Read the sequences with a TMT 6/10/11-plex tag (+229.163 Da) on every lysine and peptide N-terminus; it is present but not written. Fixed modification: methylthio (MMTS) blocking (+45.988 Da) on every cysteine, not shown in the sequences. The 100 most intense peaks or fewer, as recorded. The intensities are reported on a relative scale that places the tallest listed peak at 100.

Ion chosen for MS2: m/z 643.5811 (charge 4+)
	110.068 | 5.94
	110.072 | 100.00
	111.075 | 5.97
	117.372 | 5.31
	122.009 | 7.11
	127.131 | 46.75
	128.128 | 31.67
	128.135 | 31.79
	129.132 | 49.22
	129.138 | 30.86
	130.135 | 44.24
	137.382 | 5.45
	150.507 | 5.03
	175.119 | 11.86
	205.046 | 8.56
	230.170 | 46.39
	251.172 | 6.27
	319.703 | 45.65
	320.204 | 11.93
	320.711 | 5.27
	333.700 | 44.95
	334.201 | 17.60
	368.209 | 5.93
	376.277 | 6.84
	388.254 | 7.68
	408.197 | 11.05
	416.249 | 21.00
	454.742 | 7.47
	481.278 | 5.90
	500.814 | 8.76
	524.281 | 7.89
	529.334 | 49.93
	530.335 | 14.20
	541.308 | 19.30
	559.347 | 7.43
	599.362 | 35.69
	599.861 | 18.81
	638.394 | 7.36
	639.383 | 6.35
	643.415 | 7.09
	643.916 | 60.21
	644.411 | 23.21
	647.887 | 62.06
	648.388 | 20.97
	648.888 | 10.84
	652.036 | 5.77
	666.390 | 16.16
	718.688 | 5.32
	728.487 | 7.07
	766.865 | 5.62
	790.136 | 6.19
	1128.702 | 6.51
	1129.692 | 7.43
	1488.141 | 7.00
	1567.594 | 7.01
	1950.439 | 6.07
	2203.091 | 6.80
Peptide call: WLHCMTDDPPTTKPPTAR
Assignment confidence: fairly confident
Formula: C107[13C]8H181N27[15N]2O31S3 | Monoisotopic mass: 2570.2850 Da | Mass error: +4.0 ppm | Explained intensity: 71% | Protein: NADH dehydrogenase [ubiquinone] 1 alpha subcomplex subunit 12 (NDUFA12, A0A5F9CX27) | Species: Oryctolagus cuniculus | Measured neutral mass: 2570.295 Da
Fragment matches:
Imm-H	110.07
Imm-H isotope	111.08
tag reporter	127.13
tag reporter	128.13
tag reporter	128.14
tag reporter	129.13
tag reporter	129.14
tag reporter	130.14
y1	175.12
cleaved tag	230.17
b3^2+	333.70
b3^2+ isotope	334.20
a1	388.25
b4^2+	408.20
b1	416.25
y5-NH3	524.28
b2	529.33
b2 isotope	530.34
y5	541.31
y9^2+	599.36
y9^2+ isotope	599.86
a3	638.39
y10^2+	647.89
y10^2+ isotope	648.39
y10^2+ 2nd isotope	648.89
b3	666.39

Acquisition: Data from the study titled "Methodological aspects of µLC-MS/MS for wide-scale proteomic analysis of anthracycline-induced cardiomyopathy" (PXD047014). The sample was prepared from Oryctolagus cuniculus. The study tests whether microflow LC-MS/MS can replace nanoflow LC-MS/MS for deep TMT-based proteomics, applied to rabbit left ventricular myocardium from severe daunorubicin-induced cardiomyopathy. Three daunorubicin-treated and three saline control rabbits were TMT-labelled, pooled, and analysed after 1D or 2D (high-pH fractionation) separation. Sample details: strain: New Zealand White; material: left ventricular myocardium; tmt channels: daunorubicin-treated and saline control, 3 animals each. Peptides were generated by digestion with trypsin. Setup: Q Exactive, HCD.